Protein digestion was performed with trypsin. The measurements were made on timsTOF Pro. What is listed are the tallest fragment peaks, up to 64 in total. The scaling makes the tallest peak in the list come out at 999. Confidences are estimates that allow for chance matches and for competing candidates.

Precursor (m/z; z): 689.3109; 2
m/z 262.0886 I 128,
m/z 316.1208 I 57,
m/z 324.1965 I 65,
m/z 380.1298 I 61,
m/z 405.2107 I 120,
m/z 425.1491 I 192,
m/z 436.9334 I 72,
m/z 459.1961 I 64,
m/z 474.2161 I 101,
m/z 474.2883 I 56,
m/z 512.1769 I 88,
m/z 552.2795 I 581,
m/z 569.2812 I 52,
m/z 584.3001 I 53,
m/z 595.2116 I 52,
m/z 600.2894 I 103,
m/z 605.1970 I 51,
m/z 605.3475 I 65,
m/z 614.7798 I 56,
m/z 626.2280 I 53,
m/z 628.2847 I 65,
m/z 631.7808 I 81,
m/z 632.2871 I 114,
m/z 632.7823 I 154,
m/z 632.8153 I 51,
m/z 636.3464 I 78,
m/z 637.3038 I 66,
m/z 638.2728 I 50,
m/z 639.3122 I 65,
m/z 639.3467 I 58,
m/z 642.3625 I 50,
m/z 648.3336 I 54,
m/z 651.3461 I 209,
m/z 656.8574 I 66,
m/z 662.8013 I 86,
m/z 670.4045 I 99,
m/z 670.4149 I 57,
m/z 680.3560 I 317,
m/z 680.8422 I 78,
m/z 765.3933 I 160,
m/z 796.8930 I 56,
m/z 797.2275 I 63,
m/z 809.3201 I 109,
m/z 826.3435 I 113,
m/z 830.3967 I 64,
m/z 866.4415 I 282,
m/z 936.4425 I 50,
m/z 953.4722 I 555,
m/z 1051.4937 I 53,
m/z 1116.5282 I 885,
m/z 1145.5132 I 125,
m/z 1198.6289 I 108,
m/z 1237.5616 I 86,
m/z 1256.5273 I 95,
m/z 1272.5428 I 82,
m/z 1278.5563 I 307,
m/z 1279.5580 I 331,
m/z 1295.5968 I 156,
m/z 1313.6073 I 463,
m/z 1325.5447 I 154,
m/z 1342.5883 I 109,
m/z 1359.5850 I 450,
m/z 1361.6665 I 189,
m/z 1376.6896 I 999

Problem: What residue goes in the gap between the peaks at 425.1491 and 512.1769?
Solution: The spacing of 87.0278 matches serine (S), whose residue mass is 87.0320.

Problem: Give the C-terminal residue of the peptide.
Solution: That is arginine (R).

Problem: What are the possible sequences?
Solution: NM(+15.99)YSTNVFTER (very high)

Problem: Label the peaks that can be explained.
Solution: 1116.5282 [y9]; 552.2795 [y4]; 953.4722 [y8]; 866.4415 [y7]; 651.3461 [y5]; 425.1491 [b3]; 765.3933 [y6]; 262.0886 [b2]; 405.2107 [y3]; 632.2871 [y10²⁺]; 826.3435 [b7]; 809.3201 [b7-NH3]; 600.2894 [y10-CH4SO²⁺]; 512.1769 [b4]; 595.2116 [b5-H2O]; 936.4425 [y8-NH3]